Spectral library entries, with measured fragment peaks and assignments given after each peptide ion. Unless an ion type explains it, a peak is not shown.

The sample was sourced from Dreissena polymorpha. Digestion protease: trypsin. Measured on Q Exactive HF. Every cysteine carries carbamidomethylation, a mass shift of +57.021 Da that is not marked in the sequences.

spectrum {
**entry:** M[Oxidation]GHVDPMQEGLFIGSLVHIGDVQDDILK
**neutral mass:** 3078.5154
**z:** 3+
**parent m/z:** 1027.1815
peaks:
223.1560 / 110 "int HI-CO"
237.1342 / 149 "int HV"
251.1505 / 108 "int HI"
260.1969 / 358 "y2"
278.1247 / 234 "b3-CH4SO"
324.1117 / 88 "b3-H2O"
342.1233 / 547 "b3"
352.1623 / 172 "int HVD"
357.1587 / 137 "int PMQ"
373.2800 / 149 "y3"
377.1924 / 94 "b4-CH4SO"
413.1957 / 390 "a4"
441.1919 / 312 "b4"
488.3095 / 250 "y4"
492.2198 / 383 "b5-CH4SO"
549.7205 / 485 "b10^2"
556.2180 / 773 "b5"
603.3358 / 92 "y5"
606.2626 / 236 "b11^2"
626.8325 / 228 "y11^2"
676.3616 / 86 "y12^2"
679.7991 / 178 "b12^2"
731.3918 / 107 "y6"
784.3089 / 145 "b7"
830.4608 / 304 "y7"
912.3682 / 114 "b8"
945.4849 / 97 "y8"
959.1599 / 91 "y26^3"
1002.5101 / 999 "y9"
1041.4108 / 117 "b9"
1098.4276 / 335 "b10"
1115.5947 / 567 "y10"
1147.5247 / 121 "b11-CH4SO"
1211.5181 / 360 "b11"
1252.6522 / 787 "y11"
1262.6584 / 267 "y23^2"
1320.1747 / 88 "y24^2"
1351.7113 / 317 "y12"
1358.5846 / 202 "b12"
1464.7993 / 129 "y13"
1471.6614 / 126 "b13"
1551.8345 / 104 "y14"
1608.8579 / 433 "y15"
1721.9542 / 141 "y16"
}
Match confidence: secure

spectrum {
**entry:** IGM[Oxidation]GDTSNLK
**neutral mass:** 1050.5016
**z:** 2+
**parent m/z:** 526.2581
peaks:
74.0607 / 20 "immonium T"
84.0814 / 53 "immonium K-NH3"
86.0969 / 999 "immonium L/I"
129.1019 / 108 "y1-H2O"
130.0864 / 58 "y1-NH3"
143.1183 / 43 "a2"
147.1129 / 95 "y1"
171.1122 / 114 "b2"
205.0636 / 85 "int GM[Oxidation]"
228.1351 / 17 "int NL"
254.1503 / 20 "b3-CH4SO"
260.1970 / 56 "y2"
262.0846 / 12 "int GM[Oxidation]G"
303.1292 / 12 "int TSN"
318.1452 / 14 "b3"
357.2128 / 14 "y3-NH3"
374.2390 / 54 "y3"
409.2061 / 192 "y8-CH4SO^2"
432.6914 / 21 "y8-NH3^2"
441.2068 / 17 "y8^2"
461.2722 / 76 "y4"
494.2612 / 38 "parent-CH4SO^2"
562.3201 / 143 "y5"
677.3454 / 54 "y6"
716.3496 / 13 "y7-H2O"
728.3205 / 15 "b8-CH4SO"
734.3689 / 282 "y7"
817.4026 / 56 "y8-CH4SO"
874.4260 / 229 "y9-CH4SO"
881.3987 / 46 "y8"
938.4269 / 155 "y9"
}
Match confidence: secure

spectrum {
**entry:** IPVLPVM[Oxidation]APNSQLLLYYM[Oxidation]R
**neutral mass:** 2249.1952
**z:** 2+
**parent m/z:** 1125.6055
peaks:
169.1337 / 194 "int PV-CO"
175.1192 / 73 "y1"
183.1493 / 110 "a2"
197.1285 / 396 "int PV"
211.1442 / 305 "b2"
219.0790 / 32 "int M[Oxidation]A"
282.2168 / 38 "a3"
292.2020 / 68 "b3-H2O"
310.2122 / 999 "b3"
344.1633 / 252 "int PVM[Oxidation]"
395.3020 / 233 "a4"
415.2014 / 159 "int PVM[Oxidation]A"
421.2200 / 56 "y3-CH4SO"
423.2965 / 258 "b4"
457.2469 / 44 "int LPVM[Oxidation]"
485.2171 / 95 "y3"
506.3319 / 35 "int PVLPV"
520.3470 / 33 "b5"
584.2833 / 57 "y4-CH4SO"
619.4158 / 34 "b6"
648.2807 / 121 "y4"
653.3631 / 31 "int PNSQLL"
697.3644 / 70 "y5-CH4SO"
761.3665 / 75 "y5"
882.4589 / 145 "y15-CH4SO^2"
914.4600 / 71 "y15^2"
914.9655 / 87 "y15^2 iso1"
923.5305 / 33 "y7-CH4SO"
939.0060 / 64 "y16-CH4SO^2"
971.0023 / 52 "y16^2"
987.5342 / 45 "y7"
1093.5989 / 40 "parent-CH4SO^2"
1252.6616 / 31 "y10-CH4SO"
1349.7212 / 399 "y11-CH4SO"
1413.7197 / 335 "y11"
1420.7615 / 180 "y12-CH4SO"
1484.7544 / 131 "y12"
1567.7977 / 121 "y13-CH4SO"
1631.8021 / 55 "y13"
1763.9203 / 510 "y15-CH4SO"
1827.9285 / 182 "y15"
}
Match confidence: secure

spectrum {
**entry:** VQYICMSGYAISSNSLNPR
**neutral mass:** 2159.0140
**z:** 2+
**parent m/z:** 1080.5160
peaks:
175.1191 / 147 "y1"
211.1081 / 52 "b2-NH3"
228.1344 / 999 "b2"
272.1719 / 371 "y2"
292.1313 / 45 "int QY"
386.2139 / 182 "y3"
391.1972 / 541 "b3"
437.1836 / 149 "int YIC"
586.3376 / 62 "y5"
787.4096 / 136 "y7"
857.4081 / 50 "y8-NH3"
874.4380 / 660 "y8"
987.5233 / 380 "y9"
1058.5577 / 503 "y10"
1221.6337 / 152 "y11"
1278.6488 / 586 "y12"
1365.6708 / 539 "y13"
1496.7157 / 408 "y14"
1656.7466 / 770 "y15"
1769.8229 / 215 "y16"
1932.9026 / 81 "y17"
}
Match confidence: secure